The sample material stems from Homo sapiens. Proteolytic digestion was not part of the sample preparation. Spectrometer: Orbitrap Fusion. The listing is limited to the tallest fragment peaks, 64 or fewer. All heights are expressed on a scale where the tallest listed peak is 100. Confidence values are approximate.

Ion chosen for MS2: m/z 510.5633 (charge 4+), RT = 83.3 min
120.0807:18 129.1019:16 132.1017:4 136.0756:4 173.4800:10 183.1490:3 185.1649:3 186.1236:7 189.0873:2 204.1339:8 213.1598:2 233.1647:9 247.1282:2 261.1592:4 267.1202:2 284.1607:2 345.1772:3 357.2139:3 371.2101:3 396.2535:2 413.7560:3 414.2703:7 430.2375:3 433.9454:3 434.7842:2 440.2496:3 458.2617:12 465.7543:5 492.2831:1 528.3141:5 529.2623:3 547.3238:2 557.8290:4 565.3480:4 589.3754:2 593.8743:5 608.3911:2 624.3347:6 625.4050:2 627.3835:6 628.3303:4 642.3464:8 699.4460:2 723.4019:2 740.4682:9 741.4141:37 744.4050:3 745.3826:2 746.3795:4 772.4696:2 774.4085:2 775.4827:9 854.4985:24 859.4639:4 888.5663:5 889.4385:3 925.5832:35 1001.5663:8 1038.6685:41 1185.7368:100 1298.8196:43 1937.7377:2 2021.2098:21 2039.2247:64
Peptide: SEKIPSVLFLGKIVNPIGK
Match confidence: 99%
Other candidates: none close
Calculated mass: 2038.2190 Da
Intensity explained: 81%
Bond coverage: 14 of 18
Organism: Homo sapiens
Measured neutral mass: 2038.224 Da
Matched peaks: 120.0807 -> imm. F | 129.1019 -> y1-18 | 185.1649 -> int. VL-28 | 186.1236 -> y2-18 | 189.0873 -> a2 | 204.1339 -> y2 | 213.1598 -> int. VL | 233.1647 -> int. LF-28 | 261.1592 -> int. LF | 284.1607 -> int. PSV | 345.1772 -> b3 | 371.2101 -> b7^2 | 414.2703 -> y4 | 434.7842 -> y8^2 | 440.2496 -> b4-18 | 458.2617 -> b4 | 492.2831 -> b9-18^2 | 528.3141 -> y5 | 557.8290 -> b10^2 | 608.3911 -> y17^3 | 624.3347 -> b6-18 | 627.3835 -> y6 | 642.3464 -> b6 | 699.4460 -> y13^2 | 723.4019 -> b7-18 | 740.4682 -> y7 | 741.4141 -> b7 | 854.4985 -> b8 | 925.5832 -> y9 | 1001.5663 -> b9 | 1038.6685 -> y10 | 1185.7368 -> y11 | 1298.8196 -> y12 | 2039.2247 -> p